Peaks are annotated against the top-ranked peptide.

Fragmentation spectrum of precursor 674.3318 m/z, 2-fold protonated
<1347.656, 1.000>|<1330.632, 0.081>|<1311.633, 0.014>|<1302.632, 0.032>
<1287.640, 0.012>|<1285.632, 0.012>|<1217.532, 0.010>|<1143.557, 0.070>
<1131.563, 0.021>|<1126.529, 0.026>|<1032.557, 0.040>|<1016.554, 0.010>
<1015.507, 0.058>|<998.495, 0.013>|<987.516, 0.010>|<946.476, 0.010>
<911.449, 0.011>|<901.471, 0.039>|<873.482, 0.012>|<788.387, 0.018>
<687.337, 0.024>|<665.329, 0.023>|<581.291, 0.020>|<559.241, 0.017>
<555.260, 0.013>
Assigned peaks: 559.241 (b(5)), 665.329 (parent-H2O^2+), 687.337 (b(6)), 788.387 (b(7)), 873.482 (a(8)), 901.471 (b(8)), 987.516 (a(9)), 998.495 (b(9)-NH3), 1015.507 (b(9)), 1016.554 (y(8)), 1126.529 (b(10)-NH3), 1131.563 (y(9)), 1143.557 (b(10)), 1347.656 (parent)
Top candidate: SEDARKTINQW
Assignment confidence: 0.99
Mods: none
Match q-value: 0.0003
Source protein: Leukocyte elastase inhibitor (SERPINB1, P30740)
Organism: Homo sapiens
Neutral mass: 1346.649 Da

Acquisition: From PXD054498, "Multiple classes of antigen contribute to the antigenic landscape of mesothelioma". The sample comes from Homo sapiens. The sample: material: pleural effusion cells; clinical group: epithelioid malignant pleural mesothelioma; extract: HLA class I peptides (W6/32 immunoprecipitation). The samples were not digested with a protease. The peptides were measured on Bruker Daltonics timsTOF series.